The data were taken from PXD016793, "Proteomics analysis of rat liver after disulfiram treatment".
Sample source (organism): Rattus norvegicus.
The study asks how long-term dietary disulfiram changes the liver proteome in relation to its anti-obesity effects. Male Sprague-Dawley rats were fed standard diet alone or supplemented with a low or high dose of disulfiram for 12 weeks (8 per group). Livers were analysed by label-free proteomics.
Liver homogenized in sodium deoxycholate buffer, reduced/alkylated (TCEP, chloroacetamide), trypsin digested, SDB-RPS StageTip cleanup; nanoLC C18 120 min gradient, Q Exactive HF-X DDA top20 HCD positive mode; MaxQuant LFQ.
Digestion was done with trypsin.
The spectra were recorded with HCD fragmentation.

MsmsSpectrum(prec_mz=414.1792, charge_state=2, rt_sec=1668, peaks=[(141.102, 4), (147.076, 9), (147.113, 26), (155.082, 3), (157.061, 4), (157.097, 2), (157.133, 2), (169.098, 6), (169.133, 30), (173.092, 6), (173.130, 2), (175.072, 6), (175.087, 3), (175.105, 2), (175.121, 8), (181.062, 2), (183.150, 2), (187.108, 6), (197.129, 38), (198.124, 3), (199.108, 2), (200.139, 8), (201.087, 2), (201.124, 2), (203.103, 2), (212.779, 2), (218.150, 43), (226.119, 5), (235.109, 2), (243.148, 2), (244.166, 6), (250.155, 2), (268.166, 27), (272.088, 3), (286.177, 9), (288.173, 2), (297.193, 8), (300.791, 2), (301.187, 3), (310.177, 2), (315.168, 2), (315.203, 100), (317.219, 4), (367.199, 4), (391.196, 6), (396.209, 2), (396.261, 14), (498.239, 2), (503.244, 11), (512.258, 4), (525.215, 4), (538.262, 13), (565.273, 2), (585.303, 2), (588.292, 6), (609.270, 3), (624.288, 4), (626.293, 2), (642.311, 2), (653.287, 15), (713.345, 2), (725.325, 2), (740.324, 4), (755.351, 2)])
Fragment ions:
y1	175.121
y3	391.196
y4	538.262
y5	653.287
y6	740.324
b2	175.072
b2-H2O	157.061
b3-H2O	272.088
a2	147.076
ID: SSDFTDR
Conf.: highly likely, 90%
Also possible: none
Formula: C33H50N10O15; Calculated monoisotopic mass: 826.3457 Da; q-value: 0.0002; Neutral mass: 826.344 Da